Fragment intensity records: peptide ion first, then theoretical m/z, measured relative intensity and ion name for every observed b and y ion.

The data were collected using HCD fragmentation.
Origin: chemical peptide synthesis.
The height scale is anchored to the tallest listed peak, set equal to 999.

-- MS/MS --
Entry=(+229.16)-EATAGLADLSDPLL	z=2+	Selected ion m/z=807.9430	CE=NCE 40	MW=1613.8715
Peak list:
245.186(230) y2
342.239(320) y3
359.213(290) b1
430.250(300) b2
531.298(360) b3
602.335(320) b4
659.356(999) b5
772.440(420) b6
843.477(180) b7
958.504(689) b8
1071.588(50) b9
1158.620(20) b10
1273.647(100) b11

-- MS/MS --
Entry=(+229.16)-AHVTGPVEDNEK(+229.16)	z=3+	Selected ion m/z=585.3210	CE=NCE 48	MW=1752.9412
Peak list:
219.637(110) b2^2
269.171(30) b3^2
301.207(460) b1
319.695(60) b4^2
348.206(220) b5^2
376.276(240) y1
396.732(120) b6^2
438.266(999) b2
505.318(90) y2
537.335(150) b3
619.361(100) y3
638.382(70) b4
695.404(110) b5
734.388(50) y4
863.431(30) y5
962.499(10) y6

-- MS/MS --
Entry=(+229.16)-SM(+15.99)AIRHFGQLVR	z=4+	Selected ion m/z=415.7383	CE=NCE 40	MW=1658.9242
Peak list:
175.119(999) y1
258.169(31) y4^2
274.187(520) y2
314.511(21) b6^3
317.202(479) b1
387.271(479) y3
402.734(468) b5^2
428.743(21) y7^2
464.238(135) b2
506.794(42) y8^2
515.330(187) y4
535.275(125) b3
544.797(21) b7^2
563.336(31) y9^2
572.352(448) y5
598.854(31) y10^2
637.337(10) b9^2
648.359(73) b4
719.420(104) y6
804.460(62) b5
856.479(52) y7
941.519(21) b6

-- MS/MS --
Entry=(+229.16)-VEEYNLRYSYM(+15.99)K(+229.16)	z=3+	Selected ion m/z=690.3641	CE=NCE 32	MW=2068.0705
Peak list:
329.239(479) b1
343.691(104) y3^2
376.276(479) y1
458.281(437) b2
468.739(83) y5^2
523.311(229) y2
546.789(42) y6^2
567.311(999) b7^2
587.324(916) b3
603.331(62) y7^2
648.843(166) b8^2
660.353(208) y8^2
686.374(333) y3
692.359(229) b9^2
741.884(416) y9^2
750.387(416) b4
773.406(312) y4
773.891(166) b10^2
806.406(250) y10^2
847.408(104) b11^2
864.430(728) b5
870.927(395) y11^2
936.470(312) y5
977.514(208) b6

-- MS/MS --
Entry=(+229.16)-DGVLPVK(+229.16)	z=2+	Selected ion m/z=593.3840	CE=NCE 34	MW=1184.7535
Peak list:
345.197(639) b1
376.276(450) y1
402.219(230) b2
475.344(60) y2
501.287(609) b3
572.397(999) y3
614.371(559) b4
685.481(230) y4
711.424(60) b5
784.549(20) y5
810.492(90) b6
841.571(320) y6

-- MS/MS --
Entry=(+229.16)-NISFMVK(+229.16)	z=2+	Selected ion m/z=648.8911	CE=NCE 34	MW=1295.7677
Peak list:
344.213(999) b1
376.276(949) y1
457.297(679) b2
475.344(440) y2
544.329(360) b3
606.385(440) y3
691.398(290) b4
753.453(290) y4
822.438(519) b5
840.485(769) y5
921.507(290) b6
953.569(380) y6

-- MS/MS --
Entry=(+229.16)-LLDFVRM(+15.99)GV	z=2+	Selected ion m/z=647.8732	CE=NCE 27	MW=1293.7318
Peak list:
343.254(250) b1
487.305(250) b6^2
571.365(999) b3
724.381(624) y6
817.502(125) b5

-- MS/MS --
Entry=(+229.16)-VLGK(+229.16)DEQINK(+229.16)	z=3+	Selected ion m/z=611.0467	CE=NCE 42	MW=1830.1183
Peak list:
329.239(628) b1
376.276(999) y1
442.323(206) b2
486.318(433) b5^2
490.319(443) y2
550.839(134) b6^2
603.403(196) y3
614.869(433) b7^2
695.409(134) y8^2
728.432(82) b9^2
731.461(113) y4
751.951(185) y9^2
860.504(237) y5
975.531(103) y6

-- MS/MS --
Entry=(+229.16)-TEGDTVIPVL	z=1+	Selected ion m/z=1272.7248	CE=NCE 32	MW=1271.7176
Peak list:
328.223(40) y3
331.218(40) b1
441.307(10) y4
460.260(80) b2
517.282(30) b3
632.309(340) b4
733.357(410) b5
832.425(999) b6
945.509(879) b7
1042.562(30) b8
1141.630(50) b9

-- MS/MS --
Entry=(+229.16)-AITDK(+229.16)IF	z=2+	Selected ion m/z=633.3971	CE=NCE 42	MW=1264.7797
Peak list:
301.207(999) b1
414.291(490) b2
494.316(280) b5^2
515.339(190) b3
550.858(80) b6^2
630.366(859) b4
636.428(490) y3
751.455(100) y4
852.503(160) y5
965.587(100) y6

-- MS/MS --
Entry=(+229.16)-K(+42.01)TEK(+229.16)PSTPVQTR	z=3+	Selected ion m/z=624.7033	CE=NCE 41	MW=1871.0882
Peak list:
175.119(999) y1
276.167(170) y2
400.276(689) b1
404.225(110) y3
494.316(999) b4^2
501.323(210) b2
503.294(40) y4
542.842(30) b5^2
586.358(320) b6^2
600.346(589) y5
621.872(340) y9^2
630.366(440) b3
636.882(829) b7^2
685.408(50) b8^2
686.393(130) y10^2
701.394(100) y6
734.942(310) b9^2
736.917(340) y11^2
788.426(120) y7
798.972(130) b10^2
849.496(220) b11^2
885.479(839) y8